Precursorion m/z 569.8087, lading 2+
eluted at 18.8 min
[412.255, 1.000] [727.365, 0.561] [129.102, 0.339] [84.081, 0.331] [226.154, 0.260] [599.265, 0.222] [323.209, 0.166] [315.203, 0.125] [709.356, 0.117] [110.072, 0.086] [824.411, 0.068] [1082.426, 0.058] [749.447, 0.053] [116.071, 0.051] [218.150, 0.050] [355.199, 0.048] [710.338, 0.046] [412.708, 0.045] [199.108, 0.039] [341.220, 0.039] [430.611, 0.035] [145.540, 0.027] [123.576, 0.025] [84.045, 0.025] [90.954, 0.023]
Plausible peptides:
- KPKEEDPPKA [fairly confident]
Modified residues: none
Theoretical neutral mass: 1137.6030 Da
Share of listed intensity explained: 80%
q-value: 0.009
Protein: Enamelin (ENAM, Q9NRM1)
Location: 226-235
Organism: Homo sapiens
Observed mass: 1137.603 Da
Matched peaks:
| m/z | ion |
|---|---|
| 84.045 | imm E-H2O |
| 84.081 | imm K-NH3 |
| 218.150 | y2 |
| 226.154 | b2 |
| 315.203 | y3 |
| 323.209 | internal PPK |
| 355.199 | internal PKE |
| 412.255 | y4 |
| 412.708 | b7^2+ |
| 599.265 | internal PKEED |
| 709.356 | b6-H2O |
| 710.338 | b6-NH3 |
| 727.365 | b6 |
| 824.411 | b7 |

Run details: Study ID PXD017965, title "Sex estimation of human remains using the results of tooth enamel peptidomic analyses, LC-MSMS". Material from Homo sapiens was analysed. Conditions of this sample: material: tooth enamel (archaeological remains). Proteolytic digestion was not part of the sample preparation. Which instrument? Q Exactive.